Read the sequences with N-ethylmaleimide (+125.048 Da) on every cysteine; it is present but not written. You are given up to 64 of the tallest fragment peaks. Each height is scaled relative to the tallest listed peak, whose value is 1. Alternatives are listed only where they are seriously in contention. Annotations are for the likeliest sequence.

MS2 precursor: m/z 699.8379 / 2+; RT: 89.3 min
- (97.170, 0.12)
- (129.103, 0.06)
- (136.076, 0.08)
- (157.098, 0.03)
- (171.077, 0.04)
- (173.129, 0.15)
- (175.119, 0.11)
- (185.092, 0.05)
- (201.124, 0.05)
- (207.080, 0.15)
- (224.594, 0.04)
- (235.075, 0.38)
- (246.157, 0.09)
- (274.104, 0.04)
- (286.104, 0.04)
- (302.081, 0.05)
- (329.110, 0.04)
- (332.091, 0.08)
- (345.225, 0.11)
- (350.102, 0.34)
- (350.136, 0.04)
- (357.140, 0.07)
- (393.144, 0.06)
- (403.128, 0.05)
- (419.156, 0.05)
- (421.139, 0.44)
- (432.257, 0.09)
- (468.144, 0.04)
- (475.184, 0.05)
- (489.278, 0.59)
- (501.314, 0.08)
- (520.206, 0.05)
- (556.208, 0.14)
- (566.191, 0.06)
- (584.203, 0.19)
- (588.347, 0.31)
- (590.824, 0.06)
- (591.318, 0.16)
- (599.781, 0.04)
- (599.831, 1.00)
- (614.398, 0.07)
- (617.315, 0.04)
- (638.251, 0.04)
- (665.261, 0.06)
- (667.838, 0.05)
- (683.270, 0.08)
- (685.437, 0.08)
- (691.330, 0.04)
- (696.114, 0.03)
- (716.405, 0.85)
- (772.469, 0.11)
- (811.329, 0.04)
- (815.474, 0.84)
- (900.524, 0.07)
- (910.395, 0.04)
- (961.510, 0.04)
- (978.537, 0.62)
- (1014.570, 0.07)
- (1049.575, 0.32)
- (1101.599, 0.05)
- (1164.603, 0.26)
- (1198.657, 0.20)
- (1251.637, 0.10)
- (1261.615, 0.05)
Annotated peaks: 175.119 y(1) +R, 246.157 y(2) +A, 345.225 y(3) +V, 432.257 y(4) +S, 489.278 y(5) +G, 588.347 y(6) +V, 716.405 y(7) +Q, 815.474 y(8) +V, 978.537 y(9) +Y, 1049.575 y(10) +A, 1164.603 y(11) +D, 1251.637 y(12) +S, 235.075 b(2) +M(ox)S, 350.102 b(3) +D, 421.139 b(4) +A, 584.203 b(5) +Y, 683.270 b(6) +V, 811.329 b(7) +Q, 910.395 b(8) +V, 961.510 y(9)-NH3, 617.315 y(12)-H2O++, 171.077 b(2)-CH4SO, 286.104 b(3)-CH4SO, 332.091 b(3)-H2O, 357.140 b(4)-CH4SO, 403.128 b(4)-H2O, 520.206 b(5)-CH4SO, 566.191 b(5)-H2O, 665.261 b(6)-H2O, 207.080 a(2), 393.144 a(4), 556.208 a(5), 667.838 p-CH4SO++, 691.330 p-NH3++, 129.103 internal-VG-CO, 157.098 internal-VG, 274.104 internal-SDA, 350.136 internal-DAY, 136.076 immonium Y
Hits:
- M(ox)SDAYVQVGSVAR 0.99
Mods: oxidation on M1
Elemental formula: C58H95N17O21S
Calculated monoisotopic mass: 1397.6609 Da
Error: +0.2 ppm
Matched intensity: 72%
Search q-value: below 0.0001
Neutral mass: 1397.661 Da
Residues the ladder does not order: none
Likely also present: TVPSNQSAIGVVAR, 2+, precursor 699.89. Ions: 201.124 b(2), 501.314 y(5), 614.398 y(6), 685.437 y(7), 772.469 y(8), 900.524 y(9), 1014.570 y(10), 1101.599 y(11), 1198.657 y(12)

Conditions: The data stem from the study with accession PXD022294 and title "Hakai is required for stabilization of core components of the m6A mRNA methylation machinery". The sample material stems from Drosophila melanogaster. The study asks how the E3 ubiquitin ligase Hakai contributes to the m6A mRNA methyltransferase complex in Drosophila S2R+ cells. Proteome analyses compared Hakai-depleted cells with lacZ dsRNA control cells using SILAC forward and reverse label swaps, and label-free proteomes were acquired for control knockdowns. Sample details: strain: S2R+; material: cells; genotype: control knockdown (lacZ dsRNA). Protease used: trypsin. Which instrument and fragmentation? Q Exactive Plus and HCD.